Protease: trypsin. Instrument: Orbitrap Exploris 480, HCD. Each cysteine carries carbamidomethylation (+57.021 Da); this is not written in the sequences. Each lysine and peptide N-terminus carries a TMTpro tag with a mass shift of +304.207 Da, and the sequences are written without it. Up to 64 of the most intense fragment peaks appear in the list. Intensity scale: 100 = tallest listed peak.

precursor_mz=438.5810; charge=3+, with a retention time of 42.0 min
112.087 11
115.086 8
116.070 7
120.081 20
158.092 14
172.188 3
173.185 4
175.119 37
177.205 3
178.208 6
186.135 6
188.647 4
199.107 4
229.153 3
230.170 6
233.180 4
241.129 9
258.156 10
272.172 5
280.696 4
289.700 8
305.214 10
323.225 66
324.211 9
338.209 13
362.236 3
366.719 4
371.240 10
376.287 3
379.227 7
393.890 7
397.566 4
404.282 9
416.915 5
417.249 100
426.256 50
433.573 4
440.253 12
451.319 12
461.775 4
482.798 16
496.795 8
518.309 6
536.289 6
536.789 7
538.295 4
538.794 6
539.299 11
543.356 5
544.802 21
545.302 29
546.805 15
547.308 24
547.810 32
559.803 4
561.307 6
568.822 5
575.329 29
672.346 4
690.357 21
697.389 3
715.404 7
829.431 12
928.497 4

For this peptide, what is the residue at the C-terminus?
Residue: arginine (R).

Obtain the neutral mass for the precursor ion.
The value is 1312.721 Da, the product of (m/z − 1.00728) and 3.

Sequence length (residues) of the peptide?
Residue count: 8.

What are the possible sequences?
VRN[Deamidated]GFLM[Oxidation]R
Assignment confidence: 98%

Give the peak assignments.
112.087 -> imm. R-NH3; 120.081 -> imm. F; 158.092 -> y1-NH3; 175.119 -> y1; 258.156 -> y2-CH4SO; 280.696 -> b2²⁺; 305.214 -> tag ion; 338.209 -> b3²⁺; 366.719 -> b4²⁺; 371.240 -> y3-CH4SO; 376.287 -> a1; 404.282 -> b1; 417.249 -> p-CH4SO³⁺; 440.253 -> b5²⁺; 496.795 -> b6²⁺; 518.309 -> y4-CH4SO; 543.356 -> b2-NH3; 561.307 -> b7-H2O²⁺; 575.329 -> y5-CH4SO; 690.357 -> y6-CH4SO; 715.404 -> b4-NH3

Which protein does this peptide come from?
Collagen alpha-3(VI) chain (COL6A3, P12111), residues 2502 to 2509.

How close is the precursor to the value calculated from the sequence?
m/z (calc) = 438.5822; error = -2.6 ppm.

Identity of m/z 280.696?
m/z 280.696 is b2²⁺: the first 2 residues (VR), charge 2+.